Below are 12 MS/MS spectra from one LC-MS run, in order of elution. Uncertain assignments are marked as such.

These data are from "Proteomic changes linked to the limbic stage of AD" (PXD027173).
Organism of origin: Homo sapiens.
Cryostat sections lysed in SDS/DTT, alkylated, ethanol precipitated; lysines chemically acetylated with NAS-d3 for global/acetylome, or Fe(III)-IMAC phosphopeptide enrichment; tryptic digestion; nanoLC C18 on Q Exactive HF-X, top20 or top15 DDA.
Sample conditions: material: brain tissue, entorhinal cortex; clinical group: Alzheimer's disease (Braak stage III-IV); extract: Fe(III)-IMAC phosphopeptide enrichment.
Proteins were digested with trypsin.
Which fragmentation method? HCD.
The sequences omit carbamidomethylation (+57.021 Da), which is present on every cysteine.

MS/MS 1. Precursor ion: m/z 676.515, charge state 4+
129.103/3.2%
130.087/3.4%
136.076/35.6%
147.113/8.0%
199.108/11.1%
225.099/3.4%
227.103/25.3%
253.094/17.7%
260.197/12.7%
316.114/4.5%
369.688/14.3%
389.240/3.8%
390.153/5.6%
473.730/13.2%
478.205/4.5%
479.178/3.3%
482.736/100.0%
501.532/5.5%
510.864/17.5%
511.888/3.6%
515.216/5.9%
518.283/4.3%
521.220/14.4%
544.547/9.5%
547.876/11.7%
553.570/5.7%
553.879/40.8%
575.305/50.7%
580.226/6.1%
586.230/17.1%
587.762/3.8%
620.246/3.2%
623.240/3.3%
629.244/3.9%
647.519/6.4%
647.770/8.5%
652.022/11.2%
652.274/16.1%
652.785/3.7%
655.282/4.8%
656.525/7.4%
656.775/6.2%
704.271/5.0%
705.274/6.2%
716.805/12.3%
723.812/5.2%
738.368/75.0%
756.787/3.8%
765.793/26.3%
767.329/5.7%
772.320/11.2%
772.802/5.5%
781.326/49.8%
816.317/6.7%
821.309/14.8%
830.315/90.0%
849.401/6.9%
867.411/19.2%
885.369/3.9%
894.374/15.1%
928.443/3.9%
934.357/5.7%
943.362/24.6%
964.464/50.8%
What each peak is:
y1 +K 147.113
y2 +I 260.197
y3 +E 389.240
y4 +E 518.283
y5 +G 575.305
y6 +Y 738.368
y6++ 369.688
y7 +E 867.411
y8 +P 964.464
y8++ 482.736
b2 +DH 253.094
b3 +H 390.153
y1-H2O 129.103
y1-NH3 130.087
y7-H2O 849.401
y8-H2O++ 473.730
b12-H3PO4++ 756.787
b13-H3PO4++ 821.309
b15-H3PO4++ 934.357
a2 225.099
p-H3PO4++++ 652.022
int. EP-CO 199.108
int. EP 227.103
int. GEE 316.114
int. EYGE 479.178
int. PEYGEE 705.274
immonium Y 136.076
p-H3PO4++++ 13C 652.274
Candidate: DHHS(+79.97)THYRAS(+79.97)EEEPEYGEEIK (45%); or DHHST(+79.97)HYRAS(+79.97)EEEPEYGEEIK (15%); or DHHS(+79.97)T(+79.97)HYRASEEEPEYGEEIK (15%); or DHHSTHY(+79.97)RAS(+79.97)EEEPEYGEEIK (10%)
The fragments leave the site open.
From protein: Secretogranin-1 (CHGB, P05060)
Species: Homo sapiens
Measured neutral mass: 2702.031 Da

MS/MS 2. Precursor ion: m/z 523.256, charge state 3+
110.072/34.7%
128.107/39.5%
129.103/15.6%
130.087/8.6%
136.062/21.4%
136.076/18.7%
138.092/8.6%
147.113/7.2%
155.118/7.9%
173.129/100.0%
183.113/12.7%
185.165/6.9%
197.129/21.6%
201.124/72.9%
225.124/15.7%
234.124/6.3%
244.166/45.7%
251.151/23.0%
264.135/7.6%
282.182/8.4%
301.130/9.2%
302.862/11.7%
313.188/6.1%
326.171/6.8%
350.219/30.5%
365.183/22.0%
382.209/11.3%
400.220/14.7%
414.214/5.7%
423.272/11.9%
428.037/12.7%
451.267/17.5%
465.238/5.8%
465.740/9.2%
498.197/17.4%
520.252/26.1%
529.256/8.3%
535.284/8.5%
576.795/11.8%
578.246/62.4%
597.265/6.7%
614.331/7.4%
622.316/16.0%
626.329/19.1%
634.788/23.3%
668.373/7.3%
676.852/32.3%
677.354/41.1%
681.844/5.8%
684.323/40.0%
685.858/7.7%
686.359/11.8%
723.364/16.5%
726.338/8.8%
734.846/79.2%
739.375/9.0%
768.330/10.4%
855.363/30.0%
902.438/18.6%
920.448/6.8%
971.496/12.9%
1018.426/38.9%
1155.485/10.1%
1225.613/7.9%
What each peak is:
y1 +K 147.113
y2 +P 244.166
y4 +SS(+79.97) 498.197
y5 +V 597.265
y7 +GN 768.330
y8 +S 855.363
y9 +Y 1018.426
y10 +H 1155.485
y10++ 578.246
y11++ +L 634.788
y12++ +V 684.323
y13++ +T 734.846
b2 +VT 201.124
b9 971.496
y1-H2O 129.103
y1-NH3 130.087
y3-H3PO4 313.188
y4-H3PO4 400.220
y9-H3PO4 920.448
y10-H3PO4++ 529.256
y13-H3PO4++ 685.858
y13-NH3++ 726.338
b2-H2O 183.113
b3-H2O 282.182
a2 173.129
int. LH 251.151
int. HY 301.130
int. VLH 350.219
int. LHY 414.214
int. TVLH 451.267
immonium H 110.072
immonium Y 136.076
y13-H3PO4++ 13C 686.359
Candidate: VTVLHYSGNVSS(+79.97)PK (95%); or VTVLHYSGNVS(+79.97)SPK (5%)
The fragments leave the site open.
Modifications: phosphorylation on S12
Bonds covered: 11 of 13
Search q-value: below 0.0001
From protein: Ankyrin-3 (ANK3, Q12955)
Species: Homo sapiens
Measured neutral mass: 1566.746 Da

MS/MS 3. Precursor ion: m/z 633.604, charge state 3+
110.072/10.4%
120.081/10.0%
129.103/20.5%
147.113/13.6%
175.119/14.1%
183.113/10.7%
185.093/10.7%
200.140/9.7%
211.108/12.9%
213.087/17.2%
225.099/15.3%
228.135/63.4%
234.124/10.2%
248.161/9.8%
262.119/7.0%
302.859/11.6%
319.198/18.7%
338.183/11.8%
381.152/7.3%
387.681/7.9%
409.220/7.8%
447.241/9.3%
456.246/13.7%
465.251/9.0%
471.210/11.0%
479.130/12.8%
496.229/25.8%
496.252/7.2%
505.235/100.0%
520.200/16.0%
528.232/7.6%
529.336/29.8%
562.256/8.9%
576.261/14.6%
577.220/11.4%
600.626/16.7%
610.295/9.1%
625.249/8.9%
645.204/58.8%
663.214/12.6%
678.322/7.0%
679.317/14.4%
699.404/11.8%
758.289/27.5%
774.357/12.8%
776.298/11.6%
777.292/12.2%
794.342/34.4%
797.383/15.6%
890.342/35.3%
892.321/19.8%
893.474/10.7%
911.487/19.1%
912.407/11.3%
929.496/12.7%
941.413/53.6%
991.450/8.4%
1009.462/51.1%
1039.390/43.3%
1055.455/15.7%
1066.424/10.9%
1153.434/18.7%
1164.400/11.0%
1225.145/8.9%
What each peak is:
y1 +K 147.113
y3 +TA 319.198
y5 +PI 529.336
y7 +TS(+79.97) 797.383
y8 +D 912.407
y9 +P 1009.462
y9++ 505.235
y10++ +N 562.256
y14++ 794.342
b2 +SH 225.099
b4 +SS(+79.97) 479.130
b6 +PS 663.214
b7 +L 776.298
b8 +N 890.342
y1-H2O 129.103
y2-H2O 200.140
y7-H3PO4 699.404
y9-H3PO4 911.487
y9-H2O 991.450
y9-H3PO4++ 456.246
y9-H2O++ 496.229
b4-H3PO4 381.152
b6-H2O 645.204
b7-H3PO4 678.322
b7-H2O 758.289
int. PS 185.093
int. PD 213.087
int. LN 228.135
immonium H 110.072
Candidate: SHSS(+79.97)PSLNPDTS(+79.97)PITAK (65%); or SHS(+79.97)SPSLNPDTS(+79.97)PITAK (15%); or SHSS(+79.97)PSLNPDT(+79.97)SPITAK (15%)
The fragments leave the site open.
From protein: PH and SEC7 domain-containing protein 3 (PSD3, Q9NYI0)
Species: Homo sapiens
Measured neutral mass: 1897.790 Da

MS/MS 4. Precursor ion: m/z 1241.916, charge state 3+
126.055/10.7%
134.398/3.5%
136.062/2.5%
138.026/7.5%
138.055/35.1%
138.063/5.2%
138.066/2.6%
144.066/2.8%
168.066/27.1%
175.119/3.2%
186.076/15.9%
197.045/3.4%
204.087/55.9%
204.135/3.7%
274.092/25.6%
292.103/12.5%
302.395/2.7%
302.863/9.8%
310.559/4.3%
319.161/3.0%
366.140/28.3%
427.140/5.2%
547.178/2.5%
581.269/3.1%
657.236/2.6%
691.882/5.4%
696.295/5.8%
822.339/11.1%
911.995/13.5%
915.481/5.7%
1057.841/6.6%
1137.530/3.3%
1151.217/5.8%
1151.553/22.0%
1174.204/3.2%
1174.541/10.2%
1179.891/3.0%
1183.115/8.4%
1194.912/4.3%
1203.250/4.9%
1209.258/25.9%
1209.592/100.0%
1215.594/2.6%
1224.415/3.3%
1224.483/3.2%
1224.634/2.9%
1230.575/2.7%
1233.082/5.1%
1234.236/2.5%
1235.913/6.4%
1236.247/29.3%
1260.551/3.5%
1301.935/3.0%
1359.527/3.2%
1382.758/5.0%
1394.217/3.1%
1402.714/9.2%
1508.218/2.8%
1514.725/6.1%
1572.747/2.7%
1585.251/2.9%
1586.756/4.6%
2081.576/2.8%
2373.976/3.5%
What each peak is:
y2 +GK 204.135
y3 +D 319.161
y8 915.481
y12 1382.758
y12++ 691.882
y16++ 911.995
y21++ 1183.115
y25++ 1402.714
y27++ +GS(+79.97) 1514.725
b5 581.269
b6 +D 696.295
b12 1359.527
b8-H3PO4 822.339
p-H3PO4+++ 1209.258
p-H2O+++ 1235.913
p-NH3+++ 1236.247
p-H3PO4+++ 13C 1209.592
Candidate: VTNHEDGS(+79.97)PVNEPNETTPLTEPEKLPLKEEDGK (90%)
Modifications: phosphorylation on S8
Bonds covered: 9 of 32
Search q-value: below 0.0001
From protein: Neural cell adhesion molecule 2 (NCAM2, O15394)
Species: Homo sapiens
Measured neutral mass: 3722.726 Da

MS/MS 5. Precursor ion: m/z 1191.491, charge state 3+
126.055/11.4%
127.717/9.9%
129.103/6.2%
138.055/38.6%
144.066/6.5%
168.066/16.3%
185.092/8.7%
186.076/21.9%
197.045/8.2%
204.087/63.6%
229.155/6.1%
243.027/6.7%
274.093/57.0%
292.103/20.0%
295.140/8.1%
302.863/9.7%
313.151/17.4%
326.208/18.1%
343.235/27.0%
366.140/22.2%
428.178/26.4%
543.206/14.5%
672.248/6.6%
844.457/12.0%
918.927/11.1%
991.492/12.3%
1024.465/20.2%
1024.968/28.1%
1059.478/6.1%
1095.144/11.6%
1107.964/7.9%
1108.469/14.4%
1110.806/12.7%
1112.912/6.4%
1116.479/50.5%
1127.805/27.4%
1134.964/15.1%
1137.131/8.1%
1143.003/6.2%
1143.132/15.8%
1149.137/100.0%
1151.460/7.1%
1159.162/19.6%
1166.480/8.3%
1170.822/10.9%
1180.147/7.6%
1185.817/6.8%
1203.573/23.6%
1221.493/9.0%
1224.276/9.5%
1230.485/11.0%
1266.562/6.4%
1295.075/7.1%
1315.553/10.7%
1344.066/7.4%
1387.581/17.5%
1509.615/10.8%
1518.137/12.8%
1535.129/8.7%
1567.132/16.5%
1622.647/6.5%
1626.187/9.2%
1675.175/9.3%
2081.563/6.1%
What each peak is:
y3 +PVK 343.235
y7 844.457
y8 +M(+15.99) 991.492
y10 +PD 1203.573
y18++ 1024.465
y19++ +S(+79.97) 1107.964
b4 313.151
y1-H2O 129.103
y2-NH3 229.155
y3-NH3 326.208
y21-NH3++ 1221.493
b4-H2O 295.140
p-NH3+++ 1185.817
int. PSQD 428.178
int. PSQDD 543.206
int. PSQDDE 672.248
y18++ 13C 1024.968
y19++ 13C 1108.469
Candidate: GAPSQDDESGGIEDS(+79.97)PDRGACSTPDM(+15.99)PQFEPVK (85%)
Modifications: phosphorylation on S15 and oxidation on M26
Bonds covered: 7 of 32
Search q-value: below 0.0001
From protein: Band 4.1-like protein 1 (EPB41L1, Q9H4G0)
Species: Homo sapiens
Measured neutral mass: 3571.451 Da

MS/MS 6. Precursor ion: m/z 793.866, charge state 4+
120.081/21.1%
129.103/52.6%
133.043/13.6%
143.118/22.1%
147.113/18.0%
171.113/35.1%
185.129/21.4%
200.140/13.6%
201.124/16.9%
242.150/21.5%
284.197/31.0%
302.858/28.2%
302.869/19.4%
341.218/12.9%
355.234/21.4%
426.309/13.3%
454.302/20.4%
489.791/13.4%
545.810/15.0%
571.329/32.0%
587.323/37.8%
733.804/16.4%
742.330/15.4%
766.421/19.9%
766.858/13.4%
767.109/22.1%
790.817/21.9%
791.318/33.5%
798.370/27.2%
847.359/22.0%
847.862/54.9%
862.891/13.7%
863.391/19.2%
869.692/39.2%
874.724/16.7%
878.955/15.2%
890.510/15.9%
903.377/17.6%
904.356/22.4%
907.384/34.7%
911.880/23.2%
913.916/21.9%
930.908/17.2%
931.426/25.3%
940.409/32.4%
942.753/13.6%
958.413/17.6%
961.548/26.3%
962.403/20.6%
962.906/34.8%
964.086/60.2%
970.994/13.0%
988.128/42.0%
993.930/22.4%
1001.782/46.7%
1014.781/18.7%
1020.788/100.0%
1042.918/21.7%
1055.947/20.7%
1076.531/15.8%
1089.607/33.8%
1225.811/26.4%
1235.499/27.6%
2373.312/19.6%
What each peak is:
y1 +K 147.113
y5 587.323
y13++ 790.817
y14++ +L 847.359
y15++ +E 911.880
y16++ +T 962.403
b2 +LG 171.113
b3 +L 284.197
b4 +A 355.234
b5 +V 454.302
b9 890.510
b10 +A 961.548
b11 +Q 1089.607
y1-H2O 129.103
y14-H3PO4++ 798.370
y15-H3PO4++ 862.891
a2 143.118
a5 426.309
int. GLA 242.150
int. GLAV 341.218
immonium C(cam) 133.043
y13++ 13C 791.318
y15-H3PO4++ 13C 863.391
y16++ 13C 962.906
Candidate: LGLAVIHGEAQCTELDMDDGRHS(+79.97)PPM(+15.99)VK (70%); or LGLAVIHGEAQCTELDM(+15.99)DDGRHS(+79.97)PPMVK (15%)
The fragments leave the site open.
From protein: Phosphoribosyl pyrophosphate synthase-associated protein 1 (PRPSAP1, Q14558)
Species: Homo sapiens
Measured neutral mass: 3171.435 Da

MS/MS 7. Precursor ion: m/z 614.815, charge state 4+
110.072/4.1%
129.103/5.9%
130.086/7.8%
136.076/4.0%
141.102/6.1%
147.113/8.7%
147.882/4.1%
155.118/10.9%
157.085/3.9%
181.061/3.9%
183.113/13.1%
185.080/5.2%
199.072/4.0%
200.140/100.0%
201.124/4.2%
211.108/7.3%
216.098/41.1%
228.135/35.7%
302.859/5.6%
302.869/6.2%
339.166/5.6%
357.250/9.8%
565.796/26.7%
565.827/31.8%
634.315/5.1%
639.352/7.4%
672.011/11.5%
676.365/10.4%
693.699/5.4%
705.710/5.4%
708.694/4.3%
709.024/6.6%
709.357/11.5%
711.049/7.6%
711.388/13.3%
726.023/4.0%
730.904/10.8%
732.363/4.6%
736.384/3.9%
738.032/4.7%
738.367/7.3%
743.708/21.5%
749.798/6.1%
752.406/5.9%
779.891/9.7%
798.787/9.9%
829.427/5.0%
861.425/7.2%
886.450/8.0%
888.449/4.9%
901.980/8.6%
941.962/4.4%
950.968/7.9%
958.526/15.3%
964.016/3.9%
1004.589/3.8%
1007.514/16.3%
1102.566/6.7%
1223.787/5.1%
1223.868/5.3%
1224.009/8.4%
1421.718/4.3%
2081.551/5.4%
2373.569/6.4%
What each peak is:
y1 +K 147.113
y3 +PL 357.250
y7 861.425
y9 +LQ 1102.566
y12 +GYV 1421.718
y13++ +H 779.891
y14++ +V 829.427
y15++ +N 886.450
y16++ +E 950.968
y16+++ 634.315
y17++ +I 1007.514
y17+++ 672.011
y19+++ +SQ 743.708
b2 +NL 228.135
y1-H2O 129.103
y1-NH3 130.086
y9-H3PO4 1004.589
y13-H3PO4++ 730.904
y16-H3PO4++ 901.980
y16-H2O++ 941.962
y17-H3PO4++ 958.526
b2-NH3 211.108
a2 200.140
int. LS-H2O 183.113
int. LS 201.124
int. SQ 216.098
immonium H 110.072
immonium Y 136.076
Candidate: NLSQIENVHGYVLQSHIS(+79.97)PLK (85%); or NLSQIENVHGYVLQS(+79.97)HISPLK (10%)
The fragments leave the site open.
Modifications: phosphorylation on S18
Bonds covered: 11 of 20
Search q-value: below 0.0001
From protein: Disks large homolog 2 (DLG2, Q15700)
Species: Homo sapiens
Measured neutral mass: 2455.231 Da

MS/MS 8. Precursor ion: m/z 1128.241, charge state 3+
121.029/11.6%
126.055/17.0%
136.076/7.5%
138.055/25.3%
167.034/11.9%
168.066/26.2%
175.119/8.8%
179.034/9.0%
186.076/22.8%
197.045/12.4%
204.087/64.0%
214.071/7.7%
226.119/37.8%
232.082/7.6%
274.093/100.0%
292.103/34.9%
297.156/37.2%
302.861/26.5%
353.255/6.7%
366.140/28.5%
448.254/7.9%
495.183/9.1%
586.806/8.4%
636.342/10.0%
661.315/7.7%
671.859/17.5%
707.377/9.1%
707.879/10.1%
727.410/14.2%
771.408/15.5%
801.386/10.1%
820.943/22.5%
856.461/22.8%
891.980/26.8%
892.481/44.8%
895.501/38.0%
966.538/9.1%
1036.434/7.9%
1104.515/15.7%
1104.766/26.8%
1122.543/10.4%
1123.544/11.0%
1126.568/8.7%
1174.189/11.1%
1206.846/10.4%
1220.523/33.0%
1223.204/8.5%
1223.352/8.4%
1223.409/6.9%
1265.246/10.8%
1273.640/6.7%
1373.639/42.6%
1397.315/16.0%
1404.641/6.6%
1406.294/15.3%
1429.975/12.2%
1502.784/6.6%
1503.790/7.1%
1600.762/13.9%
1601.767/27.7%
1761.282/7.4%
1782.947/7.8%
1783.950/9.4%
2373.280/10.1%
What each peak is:
y7 661.315
y10 +PPT(+79.97) 1036.434
y12 +PS 1220.523
y14 +AL 1404.641
y16 +PV 1600.762
b11++ 586.806
b12++ +V 636.342
b13++ +A 671.859
b14++ +A 707.377
b15++ +Q 771.408
b16++ +V 820.943
b17++ +A 856.461
b18 +A 1782.947
b18++ 891.980
y16-H3PO4 1502.784
b14++ 13C 707.879
b18++ 13C 892.481
y16-H3PO4 13C 1503.790
b18 13C 1783.950
Candidate: RPPEEPPVAAQVAAQVAAPVALPSPPT(+79.97)PSDGGTK (80%)
Measured neutral mass: 3381.701 Da

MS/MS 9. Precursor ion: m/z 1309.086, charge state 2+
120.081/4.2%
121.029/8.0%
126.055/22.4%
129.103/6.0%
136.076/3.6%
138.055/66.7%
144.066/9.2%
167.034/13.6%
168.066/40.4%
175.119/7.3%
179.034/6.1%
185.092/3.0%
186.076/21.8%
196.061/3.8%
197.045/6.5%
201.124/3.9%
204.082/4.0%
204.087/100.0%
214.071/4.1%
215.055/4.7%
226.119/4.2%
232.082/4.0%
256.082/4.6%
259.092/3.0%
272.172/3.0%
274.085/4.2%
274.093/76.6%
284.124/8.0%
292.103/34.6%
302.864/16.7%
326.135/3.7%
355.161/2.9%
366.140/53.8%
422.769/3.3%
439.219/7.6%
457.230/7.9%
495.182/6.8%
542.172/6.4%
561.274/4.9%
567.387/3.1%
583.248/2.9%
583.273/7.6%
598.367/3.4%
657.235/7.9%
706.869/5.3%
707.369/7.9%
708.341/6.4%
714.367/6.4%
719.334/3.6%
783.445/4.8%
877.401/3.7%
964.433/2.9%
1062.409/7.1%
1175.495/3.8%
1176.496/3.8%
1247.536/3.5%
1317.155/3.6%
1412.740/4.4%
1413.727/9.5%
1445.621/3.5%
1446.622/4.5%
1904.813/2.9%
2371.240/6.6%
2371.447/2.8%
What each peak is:
y1 +R 175.119
y10 1062.409
y11 +L 1175.495
y15 1445.621
b4 457.230
b7 +SGL 714.367
y7-H3PO4 719.334
y9-H3PO4 877.401
y10-H3PO4 964.433
b3-H2O 326.135
b4-H2O 439.219
b6-H2O 583.273
y11 13C 1176.496
y15 13C 1446.622
Candidate: (+42.01)-AETLSGLGDSGAAGAAALSSASS(+79.97)ETGTR (30%); or (+42.01)-AETLSGLGDSGAAGAAALSSASSET(+79.97)GTR (20%); or (+42.01)-AETLSGLGDSGAAGAAALSSAS(+79.97)SETGTR (20%); or (+42.01)-AETLSGLGDSGAAGAAALSSASSETGT(+79.97)R (15%)
The fragments leave the site open.
From protein: Scaffold attachment factor B1 (SAFB, Q15424)
Species: Homo sapiens
Measured neutral mass: 2616.157 Da

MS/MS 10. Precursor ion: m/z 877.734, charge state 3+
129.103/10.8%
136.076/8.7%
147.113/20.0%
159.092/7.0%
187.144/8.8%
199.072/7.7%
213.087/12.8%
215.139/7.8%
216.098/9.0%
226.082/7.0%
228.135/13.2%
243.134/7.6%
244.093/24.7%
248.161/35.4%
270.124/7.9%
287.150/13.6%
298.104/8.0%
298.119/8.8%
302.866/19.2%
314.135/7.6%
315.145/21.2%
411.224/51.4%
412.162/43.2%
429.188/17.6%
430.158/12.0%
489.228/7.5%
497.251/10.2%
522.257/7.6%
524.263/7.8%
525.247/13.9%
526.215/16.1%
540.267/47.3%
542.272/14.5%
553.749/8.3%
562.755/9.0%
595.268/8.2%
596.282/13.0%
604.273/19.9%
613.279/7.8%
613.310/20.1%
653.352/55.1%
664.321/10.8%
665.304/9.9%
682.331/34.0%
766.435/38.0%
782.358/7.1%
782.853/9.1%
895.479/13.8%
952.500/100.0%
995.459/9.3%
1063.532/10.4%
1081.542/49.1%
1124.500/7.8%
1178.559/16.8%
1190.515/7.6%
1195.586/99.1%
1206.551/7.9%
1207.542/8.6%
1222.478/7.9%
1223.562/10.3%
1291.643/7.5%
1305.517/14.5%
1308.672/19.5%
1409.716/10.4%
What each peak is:
y1 +K 147.113
y2 +T 248.161
y3 +Y 411.224
y4 +E 540.267
y5 +L 653.352
y6 +I 766.435
y7 +E 895.479
y8 +G 952.500
y9 +E 1081.542
y10 +N 1195.586
y11 +L 1308.672
y12 +T 1409.716
b2 +QW 315.145
b3 +N 429.188
b4 +L 542.272
b5 +A 613.310
b10 1222.478
y1-H2O 129.103
y4-H2O 522.257
y9-H2O 1063.532
y10-NH3 1178.559
y11-NH3 1291.643
b2-NH3 298.119
b3-NH3 412.162
b4-H2O 524.263
b4-NH3 525.247
b5-NH3 596.282
b6-H3PO4 682.331
b9-H3PO4 995.459
b10-H3PO4 1124.500
b11-H2O 1305.517
a2 287.150
int. TL-CO 187.144
int. TL 215.139
int. NE-CO 216.098
int. NE-H2O 226.082
int. NL 228.135
int. EI 243.134
int. NE 244.093
int. PSE 314.135
int. NEGE 430.158
immonium Y 136.076
immonium W 159.092
Candidate: QWNLAS(+79.97)PSEETLNEGEILEYTK (90%); or QWNLASPS(+79.97)EETLNEGEILEYTK (10%)
The fragments leave the site open.
Modifications: phosphorylation on S6
Bonds covered: 16 of 21
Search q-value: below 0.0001
From protein: Calmodulin-regulated spectrin-associated protein 2 (CAMSAP2, Q08AD1)
Species: Homo sapiens
Measured neutral mass: 2630.180 Da

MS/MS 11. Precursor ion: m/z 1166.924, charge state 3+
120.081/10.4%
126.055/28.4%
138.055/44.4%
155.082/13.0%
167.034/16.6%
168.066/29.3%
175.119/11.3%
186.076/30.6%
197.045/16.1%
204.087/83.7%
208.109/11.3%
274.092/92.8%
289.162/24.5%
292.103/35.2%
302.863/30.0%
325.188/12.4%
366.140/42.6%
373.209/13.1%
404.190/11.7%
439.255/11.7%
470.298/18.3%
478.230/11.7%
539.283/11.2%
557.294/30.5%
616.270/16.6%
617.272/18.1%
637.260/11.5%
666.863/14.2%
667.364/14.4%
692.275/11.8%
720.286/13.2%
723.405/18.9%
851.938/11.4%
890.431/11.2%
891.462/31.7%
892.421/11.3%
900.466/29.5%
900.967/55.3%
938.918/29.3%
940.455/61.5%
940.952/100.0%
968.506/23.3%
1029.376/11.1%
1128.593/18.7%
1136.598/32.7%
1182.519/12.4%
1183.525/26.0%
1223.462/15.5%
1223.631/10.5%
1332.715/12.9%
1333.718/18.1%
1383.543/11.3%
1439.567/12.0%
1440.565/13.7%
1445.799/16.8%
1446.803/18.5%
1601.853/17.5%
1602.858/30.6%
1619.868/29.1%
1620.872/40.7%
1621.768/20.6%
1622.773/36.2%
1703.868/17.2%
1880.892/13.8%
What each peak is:
y3 +PEK 373.209
y5 +PS 557.294
y17++ 940.455
b4 470.298
b9 968.506
b11 +PA 1136.598
b13 +PV 1332.715
b13++ 666.863
b14 +L 1445.799
b14++ 723.405
b16 +SS 1619.868
y5-H2O 539.283
y17-H3PO4++ 891.462
b16-H2O 1601.853
int. ILDP 439.255
int. PPPAD 478.230
immonium F 120.081
b13++ 13C 667.364
y17++ 13C 940.952
b13 13C 1333.718
b14 13C 1446.803
b16-H2O 13C 1602.858
b16 13C 1620.872
Candidate: KILDPNTGEPAPVLSSPPPADVST(+79.97)FLAFPSPEK (35%); or KILDPNTGEPAPVLSSPPPADVSTFLAFPS(+79.97)PEK (25%); or KILDPNTGEPAPVLSSPPPADVS(+79.97)TFLAFPSPEK (20%); or KILDPNTGEPAPVLSS(+79.97)PPPADVSTFLAFPSPEK (10%)
The fragments leave the site open.
From protein: Ran GTPase-activating protein 1 (RANGAP1, P46060)
Species: Homo sapiens
Measured neutral mass: 3497.750 Da

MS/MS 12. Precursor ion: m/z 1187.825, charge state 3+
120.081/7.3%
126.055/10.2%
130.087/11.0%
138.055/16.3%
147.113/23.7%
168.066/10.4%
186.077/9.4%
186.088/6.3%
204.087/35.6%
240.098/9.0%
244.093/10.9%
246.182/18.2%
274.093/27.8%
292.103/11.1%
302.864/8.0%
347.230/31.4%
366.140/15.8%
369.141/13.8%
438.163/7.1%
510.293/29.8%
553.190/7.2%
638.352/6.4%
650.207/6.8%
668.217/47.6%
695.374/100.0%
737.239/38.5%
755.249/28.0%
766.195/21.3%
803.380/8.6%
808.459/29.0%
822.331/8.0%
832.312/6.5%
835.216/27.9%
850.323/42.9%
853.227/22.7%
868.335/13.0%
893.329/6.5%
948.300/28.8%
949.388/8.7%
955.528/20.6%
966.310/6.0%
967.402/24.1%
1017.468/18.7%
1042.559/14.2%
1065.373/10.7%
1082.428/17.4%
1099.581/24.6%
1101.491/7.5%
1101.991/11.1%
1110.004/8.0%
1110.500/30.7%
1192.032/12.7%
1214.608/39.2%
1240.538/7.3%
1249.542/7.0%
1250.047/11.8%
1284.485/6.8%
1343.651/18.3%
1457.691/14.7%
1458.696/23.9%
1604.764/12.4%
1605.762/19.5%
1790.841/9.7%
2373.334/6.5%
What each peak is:
y1 +K 147.113
y2 +V 246.182
y3 +T 347.230
y4 +Y 510.293
y5 +Q 638.352
y6 +G 695.374
y7 +I 808.459
y8 +F 955.528
y9 +S 1042.559
y10 +G 1099.581
y11 +D 1214.608
y12 +E 1343.651
y13 +N 1457.691
y14 +F 1604.764
y21++ 1110.004
b2 +(-17.03)-QQ 240.098
b3 +E 369.141
b6 +S(+79.97)DD 766.195
b7 +S 853.227
b8 +L 966.310
b9 +V 1065.373
y1-NH3 130.087
y21-NH3++ 1101.491
y23-NH3++ 1240.538
b4-H3PO4 438.163
b5-H3PO4 553.190
b6-H3PO4 668.217
b7-H3PO4 755.249
b7-H2O 835.216
b8-H3PO4 868.335
b8-H2O 948.300
b9-H3PO4 967.402
b10-H3PO4 1082.428
int. GQ 186.088
int. NE 244.093
immonium F 120.081
y21-NH3++ 13C 1101.991
y13 13C 1458.696
y14 13C 1605.762
Candidate: (-17.03)-QQES(+79.97)DDSLVDYGEGGEGQFNEDGSFIGQYTVK (99%)
Modifications: cyclisation to pyroglutamate on the N-terminus and phosphorylation on S4
Bonds covered: 21 of 31
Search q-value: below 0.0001
From protein: Neurofascin (NFASC, O94856)
Species: Homo sapiens
Measured neutral mass: 3560.453 Da